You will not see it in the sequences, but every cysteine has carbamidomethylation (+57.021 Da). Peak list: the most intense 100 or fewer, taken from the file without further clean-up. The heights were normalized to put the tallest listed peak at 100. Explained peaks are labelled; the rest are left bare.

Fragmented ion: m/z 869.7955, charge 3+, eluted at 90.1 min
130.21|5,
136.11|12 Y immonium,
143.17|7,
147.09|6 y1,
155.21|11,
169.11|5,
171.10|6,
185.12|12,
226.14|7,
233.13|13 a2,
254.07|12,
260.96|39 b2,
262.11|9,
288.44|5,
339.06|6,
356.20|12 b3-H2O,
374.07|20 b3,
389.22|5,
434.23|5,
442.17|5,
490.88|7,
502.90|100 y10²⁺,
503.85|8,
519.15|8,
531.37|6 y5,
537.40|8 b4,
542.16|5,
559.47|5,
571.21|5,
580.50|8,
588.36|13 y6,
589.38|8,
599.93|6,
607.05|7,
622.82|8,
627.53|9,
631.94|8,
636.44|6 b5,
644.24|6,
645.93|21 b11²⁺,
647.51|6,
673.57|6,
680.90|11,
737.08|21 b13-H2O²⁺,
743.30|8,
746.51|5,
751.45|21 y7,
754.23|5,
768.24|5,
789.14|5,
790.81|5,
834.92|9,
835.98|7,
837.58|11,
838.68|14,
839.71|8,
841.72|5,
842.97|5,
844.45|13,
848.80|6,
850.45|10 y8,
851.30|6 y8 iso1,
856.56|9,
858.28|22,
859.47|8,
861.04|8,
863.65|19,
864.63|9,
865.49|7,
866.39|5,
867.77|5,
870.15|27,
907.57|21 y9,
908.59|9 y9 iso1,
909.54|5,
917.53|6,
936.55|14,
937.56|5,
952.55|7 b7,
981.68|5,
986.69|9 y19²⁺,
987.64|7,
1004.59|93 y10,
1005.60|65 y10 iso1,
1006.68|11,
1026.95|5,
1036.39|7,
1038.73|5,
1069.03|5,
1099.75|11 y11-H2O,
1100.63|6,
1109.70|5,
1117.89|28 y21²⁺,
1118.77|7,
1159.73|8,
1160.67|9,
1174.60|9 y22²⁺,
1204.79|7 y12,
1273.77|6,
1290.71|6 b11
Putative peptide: EMIYVCRPAGILSIPGVYGGLVDK
Certainty: likely
Other candidates: EMIYVCRPAGIISIPGVYGGLVDK [long shot]
The I/L forms fit the peaks equally well.

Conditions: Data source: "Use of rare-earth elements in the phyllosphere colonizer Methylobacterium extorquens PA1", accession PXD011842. The sample derives from Methylorubrum extorquens PA1. Recorded for this sample: strain: PA1; material: bacterial cells; setting: in planta (Arabidopsis thaliana phyllosphere). Proteolysis was carried out with trypsin. These are HCD spectra acquired on Orbitrap Fusion. The fragment scans are low resolution (about ±0.5 m/z).